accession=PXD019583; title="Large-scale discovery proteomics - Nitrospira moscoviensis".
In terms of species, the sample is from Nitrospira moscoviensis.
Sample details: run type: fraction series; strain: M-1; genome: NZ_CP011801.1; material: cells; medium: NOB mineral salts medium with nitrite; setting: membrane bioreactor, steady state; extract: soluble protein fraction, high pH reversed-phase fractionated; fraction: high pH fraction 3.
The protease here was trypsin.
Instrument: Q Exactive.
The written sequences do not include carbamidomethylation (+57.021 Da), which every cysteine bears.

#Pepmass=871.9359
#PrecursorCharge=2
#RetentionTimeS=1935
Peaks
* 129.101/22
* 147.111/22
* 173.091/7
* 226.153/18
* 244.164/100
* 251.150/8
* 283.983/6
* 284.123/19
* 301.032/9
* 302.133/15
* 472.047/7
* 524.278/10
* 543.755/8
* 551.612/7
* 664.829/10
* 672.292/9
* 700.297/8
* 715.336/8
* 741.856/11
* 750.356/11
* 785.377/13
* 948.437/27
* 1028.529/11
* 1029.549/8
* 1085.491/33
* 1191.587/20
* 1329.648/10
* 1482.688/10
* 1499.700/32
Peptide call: EATLHYLTRPSDDPK
Reliability: fairly high
Competing matches: none close
PTMs: none
Formula: C76H119N21O26
Theoretical neutral mass: 1741.8635 Da
Precursor mass error: -3.6 ppm
Cleavages seen: 6 of 14
From protein: Uncharacterized protein (NITMOv2_3779, A0A0K2GGT6)
Residues: 71-85
Taxon: Nitrospira moscoviensis
Residues the ladder does not order: E1-T3, L7-D13
Matched peaks:
  147.11 y1
  244.16 y2
  1028.53 y9
  1191.59 y10
  664.83 y11²⁺
  302.13 b3
  715.34 b6
  1499.70 b13
  750.36 b13²⁺
  129.10 y1-H2O
  226.15 y2-H2O
  284.12 b3-H2O
  1482.69 b13-NH3
  173.09 a2
  251.15 int LH